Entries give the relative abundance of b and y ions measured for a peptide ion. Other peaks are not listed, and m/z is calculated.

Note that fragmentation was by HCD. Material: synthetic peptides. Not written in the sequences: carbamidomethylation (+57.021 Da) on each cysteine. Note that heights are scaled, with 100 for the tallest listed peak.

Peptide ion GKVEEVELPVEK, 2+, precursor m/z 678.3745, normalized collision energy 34
(147.113, 27)[y1] (186.124, 89)[b2]
(276.155, 22)[y2] (285.192, 27)[b3]
(375.224, 4)[y3] (414.235, 7)[b4]
(472.277, 100)[y4] (543.277, 8)[b5]
(585.361, 23)[y5] (605.322, 4)[b11 2+]
(642.346, 8)[b6] (714.403, 14)[y6]
(771.388, 7)[b7] (813.472, 18)[y7]
(884.472, 15)[b8] (942.514, 23)[y8]
(981.525, 2)[b9] (1071.557, 42)[y9]
(1080.594, 3)[b10] (1170.625, 34)[y10]
(1209.636, 2)[b11]

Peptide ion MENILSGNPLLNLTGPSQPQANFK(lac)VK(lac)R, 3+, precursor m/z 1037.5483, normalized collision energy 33
(175.119, 28)[y1] (261.090, 12)[b2]
(375.133, 18)[b3] (375.235, 11)[y2]
(474.303, 10)[y3] (488.217, 11)[b4]
(601.301, 10)[b5] (616.343, 5)[y9 2+]
(674.420, 6)[y4] (772.415, 6)[y12 2+]
(800.926, 5)[y13 2+] (821.488, 10)[y5]
(859.398, 4)[b8] (935.531, 17)[y6]
(1006.568, 17)[y7] (1231.679, 100)[y9]
(1359.738, 6)[y10] (1543.823, 10)[y12]
(1600.844, 16)[y13] (1701.892, 9)[y14]

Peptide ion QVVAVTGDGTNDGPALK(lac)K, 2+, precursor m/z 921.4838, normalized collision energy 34
(147.113, 28)[y1] (228.134, 94)[b2]
(327.203, 42)[b3] (347.229, 51)[y2]
(398.240, 42)[b4] (460.313, 27)[y3]
(628.403, 22)[y5] (685.424, 100)[y6]
(857.455, 50)[y17 2+] (1072.563, 44)[y10]
(1187.590, 23)[y11] (1244.612, 32)[y12]
(1345.659, 73)[y13] (1444.728, 21)[y14]
(1515.765, 21)[y15]

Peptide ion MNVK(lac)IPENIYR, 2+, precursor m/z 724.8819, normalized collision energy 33
(175.119, 8)[y1] (246.091, 34)[b2]
(338.182, 2)[y2] (345.159, 13)[b3]
(396.206, 2)[y6 2+] (545.275, 11)[b4]
(565.309, 6)[y4] (658.359, 2)[b5]
(659.362, 1)[y10 2+] (694.352, 2)[y5]
(791.405, 100)[y6] (904.489, 36)[y7]
(1104.605, 30)[y8] (1203.673, 11)[y9]
(1317.716, 1)[y10]

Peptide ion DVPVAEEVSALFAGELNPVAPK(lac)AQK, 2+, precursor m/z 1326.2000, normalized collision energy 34
(147.113, 3)[y1] (215.103, 3)[b2]
(275.171, 2)[y2] (312.155, 5)[b3]
(346.208, 9)[y3] (411.224, 5)[b4]
(482.261, 4)[b5] (546.325, 5)[y4]
(611.304, 4)[b6] (643.377, 100)[y5]
(714.414, 34)[y6] (740.346, 15)[b7]
(813.483, 2)[y7] (839.415, 11)[b8]
(910.536, 35)[y8] (926.447, 2)[b9]
(997.484, 3)[b10] (1024.579, 11)[y9]
(1110.568, 3)[b11] (1137.663, 6)[y10]
(1257.636, 3)[b12] (1266.705, 3)[y11]
(1323.727, 14)[y12] (1394.764, 10)[y13]
(1541.832, 10)[y14] (1654.916, 3)[y15]
(1812.985, 3)[y17]

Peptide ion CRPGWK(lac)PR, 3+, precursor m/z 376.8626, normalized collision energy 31
(136.589, 29)[y2 2+] (175.119, 44)[y1]
(236.110, 1)[b4 2+] (236.648, 2)[y3 2+]
(272.172, 100)[y2] (329.687, 1)[y4 2+]
(406.724, 7)[y6 2+] (471.213, 1)[b4]
(472.288, 28)[y3] (484.775, 4)[y7 2+]
(658.367, 5)[y4] (715.389, 7)[y5]
(812.441, 2)[y6]